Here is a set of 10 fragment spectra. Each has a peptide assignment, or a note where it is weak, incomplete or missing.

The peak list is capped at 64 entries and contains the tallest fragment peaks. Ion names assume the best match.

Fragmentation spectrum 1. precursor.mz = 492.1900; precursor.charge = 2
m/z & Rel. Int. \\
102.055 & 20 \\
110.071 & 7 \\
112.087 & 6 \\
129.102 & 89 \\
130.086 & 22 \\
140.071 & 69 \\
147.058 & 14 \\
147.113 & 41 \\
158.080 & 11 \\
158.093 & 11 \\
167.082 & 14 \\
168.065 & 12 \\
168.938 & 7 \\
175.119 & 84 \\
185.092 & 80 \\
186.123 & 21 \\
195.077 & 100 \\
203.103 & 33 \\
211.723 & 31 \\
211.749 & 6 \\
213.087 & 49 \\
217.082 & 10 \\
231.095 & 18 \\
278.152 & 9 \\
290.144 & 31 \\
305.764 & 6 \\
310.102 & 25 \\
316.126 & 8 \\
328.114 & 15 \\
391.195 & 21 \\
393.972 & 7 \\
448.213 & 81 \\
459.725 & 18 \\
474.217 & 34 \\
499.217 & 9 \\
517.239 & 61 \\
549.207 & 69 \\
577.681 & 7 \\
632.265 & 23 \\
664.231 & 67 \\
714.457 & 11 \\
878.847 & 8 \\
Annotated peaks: nothing assigned
Putative IDs: unassigned

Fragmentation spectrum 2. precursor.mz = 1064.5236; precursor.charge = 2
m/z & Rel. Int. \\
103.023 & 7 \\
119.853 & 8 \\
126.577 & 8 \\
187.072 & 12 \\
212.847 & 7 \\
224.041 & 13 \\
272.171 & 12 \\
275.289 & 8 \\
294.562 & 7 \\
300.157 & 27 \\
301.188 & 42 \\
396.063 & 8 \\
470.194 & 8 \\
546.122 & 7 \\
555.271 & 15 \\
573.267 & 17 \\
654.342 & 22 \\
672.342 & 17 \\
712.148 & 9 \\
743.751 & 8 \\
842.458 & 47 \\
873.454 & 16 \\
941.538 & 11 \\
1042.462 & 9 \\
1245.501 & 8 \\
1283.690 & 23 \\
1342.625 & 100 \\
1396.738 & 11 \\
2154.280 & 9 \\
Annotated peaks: nothing assigned
Putative IDs: unknown

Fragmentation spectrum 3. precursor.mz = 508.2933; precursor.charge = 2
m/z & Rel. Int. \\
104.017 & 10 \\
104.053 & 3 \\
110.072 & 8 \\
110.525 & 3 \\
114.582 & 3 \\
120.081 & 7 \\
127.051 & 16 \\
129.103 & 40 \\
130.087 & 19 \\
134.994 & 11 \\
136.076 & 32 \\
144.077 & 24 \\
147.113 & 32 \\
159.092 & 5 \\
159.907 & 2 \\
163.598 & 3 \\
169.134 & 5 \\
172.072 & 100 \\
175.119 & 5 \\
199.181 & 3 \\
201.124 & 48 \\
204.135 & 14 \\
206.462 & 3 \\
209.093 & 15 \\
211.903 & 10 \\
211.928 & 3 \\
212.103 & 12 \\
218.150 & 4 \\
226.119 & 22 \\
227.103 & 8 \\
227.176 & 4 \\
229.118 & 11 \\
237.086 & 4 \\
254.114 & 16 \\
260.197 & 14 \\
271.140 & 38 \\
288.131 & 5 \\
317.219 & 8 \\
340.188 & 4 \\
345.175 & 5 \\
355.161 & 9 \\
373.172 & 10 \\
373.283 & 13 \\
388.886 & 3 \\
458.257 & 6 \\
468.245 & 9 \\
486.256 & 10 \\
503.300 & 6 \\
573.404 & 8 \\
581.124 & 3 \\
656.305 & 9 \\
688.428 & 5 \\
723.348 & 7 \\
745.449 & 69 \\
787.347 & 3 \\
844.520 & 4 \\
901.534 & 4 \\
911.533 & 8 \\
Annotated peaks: 147.113 is y_1 +K, 260.197 is y_2 +I, 745.449 is y_7, 271.140 is b_3 +VGN, 130.087 is y_1-17, 254.114 is b_3-17, 129.103 is a_2
Putative IDs:
1. VGNDGVITIK [45%]
2. another sequence or form [55%]

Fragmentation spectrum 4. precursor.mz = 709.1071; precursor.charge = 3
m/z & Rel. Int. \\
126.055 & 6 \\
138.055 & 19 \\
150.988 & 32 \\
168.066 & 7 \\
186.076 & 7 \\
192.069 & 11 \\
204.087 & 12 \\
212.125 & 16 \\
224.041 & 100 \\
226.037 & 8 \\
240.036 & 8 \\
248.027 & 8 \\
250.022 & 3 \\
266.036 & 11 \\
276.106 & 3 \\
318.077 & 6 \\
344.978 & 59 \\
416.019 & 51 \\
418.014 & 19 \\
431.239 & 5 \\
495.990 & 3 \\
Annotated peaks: nothing assigned
Putative IDs: none found

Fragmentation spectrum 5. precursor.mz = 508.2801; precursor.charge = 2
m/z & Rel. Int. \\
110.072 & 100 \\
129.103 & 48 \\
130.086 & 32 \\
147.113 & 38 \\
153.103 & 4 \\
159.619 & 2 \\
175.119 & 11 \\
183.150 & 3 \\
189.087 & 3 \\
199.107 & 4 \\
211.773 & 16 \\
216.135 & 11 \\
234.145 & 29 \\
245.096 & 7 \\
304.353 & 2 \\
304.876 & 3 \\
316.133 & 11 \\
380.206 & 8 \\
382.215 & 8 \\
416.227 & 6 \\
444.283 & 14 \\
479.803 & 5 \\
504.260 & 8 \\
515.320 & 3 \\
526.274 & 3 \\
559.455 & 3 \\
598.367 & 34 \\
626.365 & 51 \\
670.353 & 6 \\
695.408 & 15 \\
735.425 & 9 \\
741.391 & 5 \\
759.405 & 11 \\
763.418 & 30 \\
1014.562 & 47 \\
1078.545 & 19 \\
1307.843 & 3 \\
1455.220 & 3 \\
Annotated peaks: nothing assigned
Putative IDs: unassigned

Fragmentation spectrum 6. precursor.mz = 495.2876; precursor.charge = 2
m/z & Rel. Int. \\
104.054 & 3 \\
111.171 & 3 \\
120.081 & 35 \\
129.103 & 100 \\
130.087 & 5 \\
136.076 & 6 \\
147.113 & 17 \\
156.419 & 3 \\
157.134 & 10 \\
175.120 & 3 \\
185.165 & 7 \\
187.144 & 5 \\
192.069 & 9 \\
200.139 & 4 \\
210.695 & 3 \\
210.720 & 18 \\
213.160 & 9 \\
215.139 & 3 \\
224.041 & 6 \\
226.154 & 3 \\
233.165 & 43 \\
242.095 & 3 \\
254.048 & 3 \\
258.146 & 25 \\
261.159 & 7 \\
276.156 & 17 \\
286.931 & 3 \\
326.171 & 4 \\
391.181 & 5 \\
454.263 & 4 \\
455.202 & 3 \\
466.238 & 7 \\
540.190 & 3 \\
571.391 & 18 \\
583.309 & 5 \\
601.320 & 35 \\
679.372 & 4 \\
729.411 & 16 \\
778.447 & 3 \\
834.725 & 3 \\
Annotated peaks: 147.113 is y_1 +K, 276.156 is y_2 +E, 391.181 is y_3 +D, 601.320 is y_5 +PI, 729.411 is y_6 +K, 261.159 is b_2 +FI, 129.103 is y_1-18, 130.087 is y_1-17, 258.146 is y_2-18, 583.309 is y_5-18, 233.165 is a_2, 226.154 is KP internal, 326.171 is PID internal, 454.263 is KPID internal, 120.081 is imm F
Putative IDs:
1. FIKPIDEK [90%]
Backbone bonds with an ion: 5 of 7
Protein's organism: Bacillus subtilis

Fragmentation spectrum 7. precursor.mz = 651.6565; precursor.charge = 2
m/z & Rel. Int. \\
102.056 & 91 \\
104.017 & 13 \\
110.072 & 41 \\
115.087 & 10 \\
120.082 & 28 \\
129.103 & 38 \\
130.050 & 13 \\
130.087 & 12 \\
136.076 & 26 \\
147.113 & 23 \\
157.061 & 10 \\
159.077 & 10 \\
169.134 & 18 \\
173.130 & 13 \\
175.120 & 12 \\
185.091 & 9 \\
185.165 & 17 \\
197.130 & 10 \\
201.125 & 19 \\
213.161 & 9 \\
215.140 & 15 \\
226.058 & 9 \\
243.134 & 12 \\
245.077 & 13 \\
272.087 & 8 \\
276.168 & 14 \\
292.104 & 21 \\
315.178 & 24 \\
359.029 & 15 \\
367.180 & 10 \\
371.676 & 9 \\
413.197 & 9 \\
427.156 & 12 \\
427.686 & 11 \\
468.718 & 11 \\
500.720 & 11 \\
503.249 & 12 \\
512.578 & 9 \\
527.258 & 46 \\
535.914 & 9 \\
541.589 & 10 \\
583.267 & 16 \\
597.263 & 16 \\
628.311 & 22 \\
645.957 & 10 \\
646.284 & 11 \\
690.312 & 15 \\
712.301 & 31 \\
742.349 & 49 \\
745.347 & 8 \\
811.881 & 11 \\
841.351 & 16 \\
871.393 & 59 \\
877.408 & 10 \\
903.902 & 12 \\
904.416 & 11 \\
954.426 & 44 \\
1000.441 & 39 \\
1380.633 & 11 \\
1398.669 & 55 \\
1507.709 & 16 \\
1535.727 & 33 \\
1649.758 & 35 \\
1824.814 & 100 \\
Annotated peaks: nothing assigned
Putative IDs: unknown

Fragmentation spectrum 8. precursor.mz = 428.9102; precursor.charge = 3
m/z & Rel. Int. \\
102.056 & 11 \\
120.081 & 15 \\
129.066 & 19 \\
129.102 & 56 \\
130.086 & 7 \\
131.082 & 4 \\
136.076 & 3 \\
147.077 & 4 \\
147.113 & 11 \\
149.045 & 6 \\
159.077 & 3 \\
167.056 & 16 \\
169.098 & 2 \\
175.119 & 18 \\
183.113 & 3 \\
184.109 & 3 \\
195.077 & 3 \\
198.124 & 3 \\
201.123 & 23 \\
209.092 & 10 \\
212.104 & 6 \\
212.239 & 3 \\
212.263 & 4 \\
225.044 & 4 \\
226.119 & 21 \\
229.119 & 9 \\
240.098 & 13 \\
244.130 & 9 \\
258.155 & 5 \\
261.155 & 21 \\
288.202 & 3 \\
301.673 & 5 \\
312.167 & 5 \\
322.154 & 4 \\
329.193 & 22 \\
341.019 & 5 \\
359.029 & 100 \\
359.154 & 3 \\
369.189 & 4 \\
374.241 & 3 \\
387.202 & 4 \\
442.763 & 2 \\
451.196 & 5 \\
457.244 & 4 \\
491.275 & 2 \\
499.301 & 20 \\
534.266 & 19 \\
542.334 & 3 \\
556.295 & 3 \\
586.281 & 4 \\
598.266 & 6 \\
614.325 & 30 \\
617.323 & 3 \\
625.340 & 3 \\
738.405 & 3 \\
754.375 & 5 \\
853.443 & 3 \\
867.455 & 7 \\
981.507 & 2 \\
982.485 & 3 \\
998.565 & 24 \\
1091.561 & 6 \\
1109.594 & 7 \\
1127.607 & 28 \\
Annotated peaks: nothing assigned
Putative IDs: no reliable match

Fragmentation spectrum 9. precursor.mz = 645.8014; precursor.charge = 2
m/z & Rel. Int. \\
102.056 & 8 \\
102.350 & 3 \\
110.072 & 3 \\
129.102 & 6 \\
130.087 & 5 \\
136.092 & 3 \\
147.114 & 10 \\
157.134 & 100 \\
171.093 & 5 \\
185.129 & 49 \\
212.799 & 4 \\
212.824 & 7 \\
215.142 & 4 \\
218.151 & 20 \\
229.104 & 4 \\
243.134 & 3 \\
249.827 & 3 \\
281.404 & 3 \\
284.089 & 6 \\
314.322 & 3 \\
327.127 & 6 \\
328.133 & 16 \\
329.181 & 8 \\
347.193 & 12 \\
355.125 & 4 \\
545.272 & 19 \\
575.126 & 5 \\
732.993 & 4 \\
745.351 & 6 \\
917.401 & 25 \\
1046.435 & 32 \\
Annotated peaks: nothing assigned
Putative IDs: unknown

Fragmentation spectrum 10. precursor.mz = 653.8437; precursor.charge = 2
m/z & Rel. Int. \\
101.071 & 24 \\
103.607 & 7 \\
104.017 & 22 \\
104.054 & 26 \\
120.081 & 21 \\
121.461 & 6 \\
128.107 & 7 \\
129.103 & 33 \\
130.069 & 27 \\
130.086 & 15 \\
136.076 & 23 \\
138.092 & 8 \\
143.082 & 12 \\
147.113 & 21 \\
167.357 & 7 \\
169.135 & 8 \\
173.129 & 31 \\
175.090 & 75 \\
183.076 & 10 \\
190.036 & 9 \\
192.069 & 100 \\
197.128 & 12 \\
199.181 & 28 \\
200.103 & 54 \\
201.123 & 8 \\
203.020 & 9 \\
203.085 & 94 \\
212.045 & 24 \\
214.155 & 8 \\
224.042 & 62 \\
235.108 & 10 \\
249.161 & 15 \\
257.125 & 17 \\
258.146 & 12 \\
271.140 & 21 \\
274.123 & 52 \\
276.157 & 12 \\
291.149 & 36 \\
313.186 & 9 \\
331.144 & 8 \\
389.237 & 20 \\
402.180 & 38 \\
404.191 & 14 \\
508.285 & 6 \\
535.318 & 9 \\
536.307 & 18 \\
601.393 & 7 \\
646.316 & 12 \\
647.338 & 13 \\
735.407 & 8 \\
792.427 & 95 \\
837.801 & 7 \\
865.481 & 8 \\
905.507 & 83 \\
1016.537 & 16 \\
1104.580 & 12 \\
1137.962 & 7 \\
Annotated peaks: nothing assigned
Putative IDs: no confident match

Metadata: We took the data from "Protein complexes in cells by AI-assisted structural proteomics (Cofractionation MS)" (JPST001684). Organism(s): Bacillus subtilis subsp. subtilis str. 168. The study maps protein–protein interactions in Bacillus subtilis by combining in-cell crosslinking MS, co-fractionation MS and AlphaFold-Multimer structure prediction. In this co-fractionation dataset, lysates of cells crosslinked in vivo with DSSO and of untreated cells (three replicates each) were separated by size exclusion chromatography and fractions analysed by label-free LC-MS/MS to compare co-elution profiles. Peptides were generated by digestion with trypsin. Recorded on Q Exactive.